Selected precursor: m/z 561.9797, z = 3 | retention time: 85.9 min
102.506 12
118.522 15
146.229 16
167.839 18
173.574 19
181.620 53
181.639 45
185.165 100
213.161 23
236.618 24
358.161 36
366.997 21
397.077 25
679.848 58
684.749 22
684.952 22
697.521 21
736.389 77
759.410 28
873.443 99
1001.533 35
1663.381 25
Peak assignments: a2+ at 185.165; b2+ at 213.161; internal IDE at 358.161; y11++ at 679.848; y12++ at 736.389; y6+ at 759.410; y7+ at 873.443; y8+ at 1001.533
Possible identities:
1) VLIDELKNDDIQLR, 0.90
PTMs: none
Molecular formula: C73H126N20O25
Monoisotopic mass: 1682.9203 Da
Precursor error: -1.8 ppm
Explained intensity: 57%
Observed mass: 1682.917 Da
Specificity: one end was not made by the enzyme
Order taken from the database: V1-L2, D4-L6, D9-R14

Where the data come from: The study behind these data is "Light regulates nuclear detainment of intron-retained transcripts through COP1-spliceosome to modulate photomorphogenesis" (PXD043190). Organism(s): Arabidopsis thaliana. Experimental condition: genotype: DCS1 overexpression (YFP tag); treatment: immunoprecipitation bait DCS1 (YFP tag). The digesting enzyme was trypsin. Fragmentation by HCD; spectra measured on Orbitrap Fusion.